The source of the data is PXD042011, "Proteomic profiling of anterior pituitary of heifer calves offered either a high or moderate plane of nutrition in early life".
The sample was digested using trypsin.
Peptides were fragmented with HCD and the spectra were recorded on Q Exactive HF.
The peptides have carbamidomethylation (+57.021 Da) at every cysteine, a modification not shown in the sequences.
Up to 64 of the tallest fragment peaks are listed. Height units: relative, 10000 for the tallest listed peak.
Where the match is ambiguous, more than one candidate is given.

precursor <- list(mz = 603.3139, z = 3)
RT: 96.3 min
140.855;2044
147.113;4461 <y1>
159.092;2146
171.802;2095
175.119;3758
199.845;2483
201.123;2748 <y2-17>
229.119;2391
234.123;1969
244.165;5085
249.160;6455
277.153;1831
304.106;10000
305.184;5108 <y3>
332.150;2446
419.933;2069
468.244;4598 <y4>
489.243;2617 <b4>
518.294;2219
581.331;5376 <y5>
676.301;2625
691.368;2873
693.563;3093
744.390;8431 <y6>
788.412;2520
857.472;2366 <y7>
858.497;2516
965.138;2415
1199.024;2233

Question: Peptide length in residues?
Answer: Number of residues: 15.

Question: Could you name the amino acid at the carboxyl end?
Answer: Lysine, symbol K.

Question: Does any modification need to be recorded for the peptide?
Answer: None to report.

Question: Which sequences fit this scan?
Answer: FQNVADLYLYLYSAK 0.99

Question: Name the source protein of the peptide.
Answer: Glycine--tRNA ligase (GARS1, A5D7A2), residues 365 to 379; number of other genes with the same peptide: 1.

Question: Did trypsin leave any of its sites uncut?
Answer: There are none.

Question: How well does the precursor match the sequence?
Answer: The m/z calculates to 603.3137, so the error is +0.4 ppm.